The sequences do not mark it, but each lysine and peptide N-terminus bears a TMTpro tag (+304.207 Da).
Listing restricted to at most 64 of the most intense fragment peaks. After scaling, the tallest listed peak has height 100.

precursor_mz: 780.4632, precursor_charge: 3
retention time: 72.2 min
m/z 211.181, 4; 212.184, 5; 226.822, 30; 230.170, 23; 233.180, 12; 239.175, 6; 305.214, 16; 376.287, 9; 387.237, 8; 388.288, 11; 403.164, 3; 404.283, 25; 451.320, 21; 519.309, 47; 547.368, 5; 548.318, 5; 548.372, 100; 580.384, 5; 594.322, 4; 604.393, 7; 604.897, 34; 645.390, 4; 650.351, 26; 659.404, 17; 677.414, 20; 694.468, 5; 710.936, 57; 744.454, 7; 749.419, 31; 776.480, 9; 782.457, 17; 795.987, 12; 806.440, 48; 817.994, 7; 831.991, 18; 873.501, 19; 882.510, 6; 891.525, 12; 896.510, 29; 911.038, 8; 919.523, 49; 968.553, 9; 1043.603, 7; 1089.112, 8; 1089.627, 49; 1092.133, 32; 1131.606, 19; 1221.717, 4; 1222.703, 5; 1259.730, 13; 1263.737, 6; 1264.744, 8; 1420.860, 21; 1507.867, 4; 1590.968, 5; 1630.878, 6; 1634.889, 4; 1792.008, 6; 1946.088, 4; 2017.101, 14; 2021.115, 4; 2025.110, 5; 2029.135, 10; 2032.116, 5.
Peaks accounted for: 451.320 [y_1 +K], 548.372 [y_2 +P], 677.414 [y_3 +E], 776.480 [y_4 +V], 604.897 [y_5++ +K], 1420.860 [y_7 +PD], 710.936 [y_7++], 1590.968 [y_9 +GL], 795.987 [y_9++], 911.038 [y_11++ +MV], 968.553 [y_12++ +D], 404.283 [b_1 +V], 519.309 [b_2 +D], 650.351 [b_3 +M], 749.419 [b_4 +V], 806.440 [b_5 +G], 919.523 [b_6 +L], 1131.606 [b_8 +PD], 782.457 [b_9++ +K], 831.991 [b_10++ +V], 1792.008 [b_11 +E], 896.510 [b_11++], 659.404 [y_3-H2O], 376.287 [a_1], 891.525 [a_6], 403.164 [internal DMVG], 645.390 [internal PDK], 744.454 [internal PDKV], 873.501 [internal PDKVE], 305.214 [cleaved tag]
Peptide candidates: {"VDMVGLPDKVEPK": "high"}
Mods: only the fixed ones
Chemical formula: C87[13C]21H182N18[15N]6O29S
Monoisotopic mass: 2338.3752 Da
Precursor mass error: -3.2 ppm
Cleavages seen: 11 of 12
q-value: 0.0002
From protein: TonB-like protein (Bd0180, Q6MRB1)
Location: 53-65
Taxon: Bdellovibrio bacteriovorus
Measured neutral mass: 2338.368 Da
Order not fixed by the main ion series: P7-D8

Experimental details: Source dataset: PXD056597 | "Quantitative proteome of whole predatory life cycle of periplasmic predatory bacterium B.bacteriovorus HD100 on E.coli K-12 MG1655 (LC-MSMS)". Sample species: Bdellovibrio bacteriovorus HD100. Conditions of this sample: strain: HD100 and K-12 MG1655; material: cell pellet; genotype: wild type; medium: Ca/HEPES buffer. Cleaved with trypsin. Tandem mass spectra were obtained on Orbitrap Fusion Lumos.